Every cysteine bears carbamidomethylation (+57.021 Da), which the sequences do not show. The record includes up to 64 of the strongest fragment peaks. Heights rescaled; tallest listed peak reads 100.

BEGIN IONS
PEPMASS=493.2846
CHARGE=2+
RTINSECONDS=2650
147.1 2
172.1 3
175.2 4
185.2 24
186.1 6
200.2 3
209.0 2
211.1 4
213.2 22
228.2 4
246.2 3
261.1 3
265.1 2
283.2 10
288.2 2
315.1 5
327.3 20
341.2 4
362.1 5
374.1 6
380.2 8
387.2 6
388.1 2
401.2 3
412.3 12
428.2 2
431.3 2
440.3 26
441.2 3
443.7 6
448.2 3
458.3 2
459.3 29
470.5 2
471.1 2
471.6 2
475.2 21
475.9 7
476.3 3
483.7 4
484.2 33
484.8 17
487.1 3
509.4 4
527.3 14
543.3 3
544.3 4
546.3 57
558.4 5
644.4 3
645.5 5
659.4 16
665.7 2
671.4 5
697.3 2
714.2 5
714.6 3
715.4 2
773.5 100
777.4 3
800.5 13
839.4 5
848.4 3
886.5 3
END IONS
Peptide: VLNLSPTNK 0.99
Modifications: none
Precursor mass error: -5.8 ppm
Matched intensity: 63%
Bonds covered: 7 of 8
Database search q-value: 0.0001
Protein match: Fimbrin (AB1Y20_003342, A0AB34JAL3)
Location: 630-638
Species: Prymnesium parvum
Peak labels: 147.1 is y1+; 185.2 is a2+; 213.2 is b2+; 261.1 is y2+; 327.3 is b3+; 412.3 is a4+; 440.3 is b4+; 459.3 is y4+; 484.2 is prec-H2O++; 509.4 is b5-H2O+; 527.3 is b5+; 546.3 is y5+; 659.4 is y6+; 773.5 is y7+; 839.4 is b8+; 886.5 is y8+

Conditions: The sample under study is from Prymnesium parvum. Experimental condition: strain: 12B1; material: lyophilized cell pellet; extract: tryptic peptides (urea/SDS lysate). Protease for the digest: trypsin. MS/MS on Orbitrap Fusion, fragmentation by CID. Fragment tolerance: 0.5 m/z.